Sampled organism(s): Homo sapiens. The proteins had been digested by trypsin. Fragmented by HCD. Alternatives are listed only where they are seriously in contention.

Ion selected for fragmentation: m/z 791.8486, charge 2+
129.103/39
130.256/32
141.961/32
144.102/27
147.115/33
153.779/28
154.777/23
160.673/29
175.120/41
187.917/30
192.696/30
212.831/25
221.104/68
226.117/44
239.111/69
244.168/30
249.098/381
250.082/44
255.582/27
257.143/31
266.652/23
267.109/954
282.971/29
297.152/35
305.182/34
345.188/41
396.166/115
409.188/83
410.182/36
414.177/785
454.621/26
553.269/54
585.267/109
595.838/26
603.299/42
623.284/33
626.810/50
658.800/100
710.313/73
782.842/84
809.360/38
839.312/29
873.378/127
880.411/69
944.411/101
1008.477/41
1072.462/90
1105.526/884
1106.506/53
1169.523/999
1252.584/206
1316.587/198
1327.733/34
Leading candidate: EHFPQAYSVDM[+15.9949]SR
Match confidence: 0.99
Mods: oxidation on M11; Theoretical neutral mass: 1581.6882 Da; Bond coverage: 9 of 12; Protein match: Tyrosine-protein phosphatase non-receptor type 23 (PTPN23, Q9H3S7); Measured neutral mass: 1581.683 Da; Order not fixed by the main ion series: E1-H2, V9-D10, M11-S12
Fragment assignments: 175.120: y1 | 409.188: y3 | 623.284: y5 | 944.411: y8 | 1072.462: y9 | 1169.523: y10 | 585.267: y10++ | 1316.587: y11 | 658.800: y11++ | 267.109: b2 | 414.177: b3 | 710.313: b6 | 873.378: b7 | 345.188: y3-CH4SO | 880.411: y8-CH4SO | 1008.477: y9-CH4SO | 1105.526: y10-CH4SO | 553.269: y10-CH4SO++ | 249.098: b2-H2O | 396.166: b3-H2O | 239.111: a2 | 782.842: precursor-H2O++ | 226.117: internal-PQ